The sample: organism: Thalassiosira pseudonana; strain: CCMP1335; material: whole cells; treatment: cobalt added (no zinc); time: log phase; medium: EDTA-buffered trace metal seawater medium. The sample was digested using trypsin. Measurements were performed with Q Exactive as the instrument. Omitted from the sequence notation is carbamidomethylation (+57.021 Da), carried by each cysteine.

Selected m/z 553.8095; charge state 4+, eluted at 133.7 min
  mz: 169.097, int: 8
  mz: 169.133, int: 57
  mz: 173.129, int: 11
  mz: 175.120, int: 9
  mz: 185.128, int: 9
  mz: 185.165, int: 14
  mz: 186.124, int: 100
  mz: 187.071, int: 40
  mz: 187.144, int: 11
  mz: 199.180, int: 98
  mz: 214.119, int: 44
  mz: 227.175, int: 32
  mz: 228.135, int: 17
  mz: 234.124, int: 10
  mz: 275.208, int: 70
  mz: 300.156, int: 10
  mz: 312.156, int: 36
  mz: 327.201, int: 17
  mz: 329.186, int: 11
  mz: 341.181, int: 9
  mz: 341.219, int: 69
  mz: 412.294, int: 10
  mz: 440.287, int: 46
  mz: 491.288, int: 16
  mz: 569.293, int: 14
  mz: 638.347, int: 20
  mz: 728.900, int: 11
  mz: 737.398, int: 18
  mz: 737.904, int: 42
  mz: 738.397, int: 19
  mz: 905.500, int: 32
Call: IINVIGEPVDEKGPIFTDKK [90%]
Modifications: none
Elemental formula: C101H166N24O31
Monoisotopic mass: 2211.2151 Da
Share of listed intensity explained: 76%
Cleavages seen: 8 of 19
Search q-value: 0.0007
Protein: ATP synthase subunit beta (THAPS_41256, B5YP88)
Stretches of unproven order: I5-E7, P8-K12, G13-I15, T17-D18
Interpreted peaks: 275.208: y2, 491.288: y4, 638.347: y5, 905.500: y8, 737.398: y13++, 227.175: b2, 341.219: b3, 440.287: b4, 199.180: a2, 412.294: a4, 186.124: int KG, 187.071: int GE, 214.119: int NV, 228.135: int IN, 300.156: int IGE, 312.156: int PVD, 327.201: int INV, 569.293: int PVDEK